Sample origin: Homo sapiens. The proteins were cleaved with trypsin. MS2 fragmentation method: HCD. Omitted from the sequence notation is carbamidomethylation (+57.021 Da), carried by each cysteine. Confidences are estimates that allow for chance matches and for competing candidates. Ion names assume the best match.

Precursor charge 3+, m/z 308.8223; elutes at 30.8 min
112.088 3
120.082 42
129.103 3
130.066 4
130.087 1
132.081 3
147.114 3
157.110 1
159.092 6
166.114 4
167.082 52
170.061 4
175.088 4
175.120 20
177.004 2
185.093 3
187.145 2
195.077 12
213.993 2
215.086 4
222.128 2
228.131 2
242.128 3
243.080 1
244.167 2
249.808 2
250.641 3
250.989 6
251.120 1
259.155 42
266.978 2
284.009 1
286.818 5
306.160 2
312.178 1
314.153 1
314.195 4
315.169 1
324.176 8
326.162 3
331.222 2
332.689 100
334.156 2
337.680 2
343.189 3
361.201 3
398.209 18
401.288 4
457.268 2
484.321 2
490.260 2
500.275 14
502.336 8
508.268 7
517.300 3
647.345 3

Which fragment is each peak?
175.120 is y1 +R, 331.222 is y2 +R, 166.114 is y2++, 517.300 is y3 +W, 259.155 is y3++, 332.689 is y4++ +F, 222.128 is y4+++, 398.209 is y5++ +M, 157.110 is y1-H2O, 314.195 is y2-NH3, 500.275 is y3-NH3, 250.641 is y3-NH3++, 647.345 is y4-NH3, 324.176 is y4-NH3++, 243.080 is b2-H2O, 306.160 is internal FW-CO, 334.156 is internal FW, 343.189 is internal WR, 490.260 is internal FWR, 112.088 is Imm-R-NH3, 120.082 is Imm-F, 159.092 is Imm-W

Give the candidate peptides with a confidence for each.
EMFWRR
Assignment confidence: 0.99